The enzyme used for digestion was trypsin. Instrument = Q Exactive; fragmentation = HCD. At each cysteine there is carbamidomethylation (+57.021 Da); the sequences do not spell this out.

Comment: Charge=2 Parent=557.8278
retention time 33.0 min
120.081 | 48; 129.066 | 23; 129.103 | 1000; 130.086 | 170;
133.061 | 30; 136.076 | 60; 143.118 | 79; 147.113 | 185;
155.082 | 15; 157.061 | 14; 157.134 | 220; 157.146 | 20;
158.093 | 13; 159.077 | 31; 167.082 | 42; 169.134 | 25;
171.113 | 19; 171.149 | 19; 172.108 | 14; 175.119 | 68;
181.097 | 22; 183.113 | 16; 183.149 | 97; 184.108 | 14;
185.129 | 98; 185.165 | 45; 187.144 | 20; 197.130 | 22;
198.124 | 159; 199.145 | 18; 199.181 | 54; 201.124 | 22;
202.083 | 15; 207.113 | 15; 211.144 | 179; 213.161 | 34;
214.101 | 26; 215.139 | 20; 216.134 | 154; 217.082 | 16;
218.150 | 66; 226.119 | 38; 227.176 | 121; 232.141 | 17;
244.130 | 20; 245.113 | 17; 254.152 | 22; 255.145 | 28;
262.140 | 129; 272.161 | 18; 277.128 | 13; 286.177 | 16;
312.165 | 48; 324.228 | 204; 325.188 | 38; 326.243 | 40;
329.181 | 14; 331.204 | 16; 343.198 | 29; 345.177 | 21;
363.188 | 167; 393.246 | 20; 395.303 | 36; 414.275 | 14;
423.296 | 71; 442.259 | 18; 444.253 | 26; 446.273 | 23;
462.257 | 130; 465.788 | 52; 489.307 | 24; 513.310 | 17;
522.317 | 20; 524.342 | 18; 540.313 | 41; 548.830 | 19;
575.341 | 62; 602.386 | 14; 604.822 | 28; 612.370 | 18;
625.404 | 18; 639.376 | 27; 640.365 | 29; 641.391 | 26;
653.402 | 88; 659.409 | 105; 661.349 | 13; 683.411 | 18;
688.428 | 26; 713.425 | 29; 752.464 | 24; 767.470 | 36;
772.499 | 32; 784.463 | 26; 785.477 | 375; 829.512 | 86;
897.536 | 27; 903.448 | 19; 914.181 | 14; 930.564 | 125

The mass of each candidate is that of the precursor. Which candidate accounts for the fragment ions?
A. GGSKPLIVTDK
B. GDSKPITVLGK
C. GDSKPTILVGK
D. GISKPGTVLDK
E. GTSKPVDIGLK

A, that is, GGSKPLIVTDK.

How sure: very strong
Identified fragments:
* 147.113 = y1
* 262.140 = y2
* 363.188 = y3
* 462.257 = y4
* 575.341 = y5
* 688.428 = y6
* 785.477 = y7
* 393.246 = y7(2+)
* 202.083 = b3
* 540.313 = b6
* 653.402 = b7
* 752.464 = b8
* 129.103 = y1-H2O
* 130.086 = y1-NH3
* 244.130 = y2-H2O
* 245.113 = y2-NH3
* 345.177 = y3-H2O
* 767.470 = y7-H2O
* 312.165 = b4-H2O
* 625.404 = a7
* 324.228 = int PLI
* 326.243 = int LIV
* 423.296 = int PLIV
* 524.342 = int PLIVT
* 639.376 = int PLIVTD